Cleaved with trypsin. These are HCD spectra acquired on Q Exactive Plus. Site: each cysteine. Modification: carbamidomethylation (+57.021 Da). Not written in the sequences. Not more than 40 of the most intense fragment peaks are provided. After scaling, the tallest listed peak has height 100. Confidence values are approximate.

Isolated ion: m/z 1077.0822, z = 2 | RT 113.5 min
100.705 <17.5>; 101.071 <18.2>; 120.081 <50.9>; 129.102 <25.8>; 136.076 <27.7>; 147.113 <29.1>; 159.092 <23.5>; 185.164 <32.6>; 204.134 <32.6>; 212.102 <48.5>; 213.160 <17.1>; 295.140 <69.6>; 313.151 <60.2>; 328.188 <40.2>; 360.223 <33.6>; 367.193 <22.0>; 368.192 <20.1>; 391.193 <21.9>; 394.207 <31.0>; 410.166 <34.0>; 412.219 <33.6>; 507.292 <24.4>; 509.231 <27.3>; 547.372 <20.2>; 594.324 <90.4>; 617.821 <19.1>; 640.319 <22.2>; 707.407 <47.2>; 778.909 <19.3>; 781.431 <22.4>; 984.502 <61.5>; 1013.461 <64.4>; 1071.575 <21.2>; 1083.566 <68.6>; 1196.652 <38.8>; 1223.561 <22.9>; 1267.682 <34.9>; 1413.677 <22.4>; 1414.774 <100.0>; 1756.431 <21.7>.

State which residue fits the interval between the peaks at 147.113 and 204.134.
The distance between the peaks is 57.021, which fits the residue mass of glycine (G), 57.021.

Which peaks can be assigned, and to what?
mz,ion
120.081,F immonium
129.102,y1-H2O
136.076,Y immonium
147.113,y1
185.164,a2
204.134,y2
212.102,int(PN)
213.160,b2
295.140,int(PNT-H2O)
313.151,int(PNT)
328.188,b3
360.223,y3
412.219,int(PNTV)
507.292,y4
594.324,y5
640.319,b6
707.407,y6
984.502,y8
1083.566,y9
1196.652,y10
1267.682,y11
1414.774,y12

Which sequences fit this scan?
VLDPNTVFALVNYISFK(fo)GK (prob. 0.90)

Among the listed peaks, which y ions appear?
y1, y2, y3, y4, y5, y6, y8, y9, y10, y11 and y12.

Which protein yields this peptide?
Alpha-1-antiproteinase (SERPINA1, P34955, Bos taurus), residues 197 to 215.